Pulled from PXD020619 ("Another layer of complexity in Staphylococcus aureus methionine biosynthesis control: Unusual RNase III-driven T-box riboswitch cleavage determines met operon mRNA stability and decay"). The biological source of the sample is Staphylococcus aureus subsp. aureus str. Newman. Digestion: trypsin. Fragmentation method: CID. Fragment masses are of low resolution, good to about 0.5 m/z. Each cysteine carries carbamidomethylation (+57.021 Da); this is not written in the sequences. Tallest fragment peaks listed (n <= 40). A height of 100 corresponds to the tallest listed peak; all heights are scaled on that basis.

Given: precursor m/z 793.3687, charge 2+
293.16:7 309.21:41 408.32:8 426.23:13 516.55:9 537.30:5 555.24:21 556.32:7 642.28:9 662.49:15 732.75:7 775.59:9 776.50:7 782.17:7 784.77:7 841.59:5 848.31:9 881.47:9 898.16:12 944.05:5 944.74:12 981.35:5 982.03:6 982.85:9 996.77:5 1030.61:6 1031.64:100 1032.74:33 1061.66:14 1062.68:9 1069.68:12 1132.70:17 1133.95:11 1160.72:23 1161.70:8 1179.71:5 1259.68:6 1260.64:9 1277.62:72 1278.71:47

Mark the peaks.
309.21: y3 +PGK[Label:13C(6)15N(2)], 642.28: y6 +SFV, 1031.64: y9 +PYE, 516.55: y9^2+, 1160.72: y10 +E, 662.49: y11^2+ +Y, 426.23: b3 +DFY, 555.24: b4 +E, 1277.62: b10, 1259.68: b10-H2O, 556.32: b4 M+1, 1032.74: y9 M+1, 1161.70: y10 M+1, 1278.71: b10 M+1

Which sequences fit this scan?
* DFYEPYESFVPGK[Label:13C(6)15N(2)] (high, 99%)

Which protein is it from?
Uncharacterized protein (NWMN_0191, A0A0H3K6H8), residues 502 to 514.

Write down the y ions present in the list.
y3, y6, y9, y10 and y11.

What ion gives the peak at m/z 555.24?
m/z 555.24: b4, the first 4 residues (DFYE), charge 1+.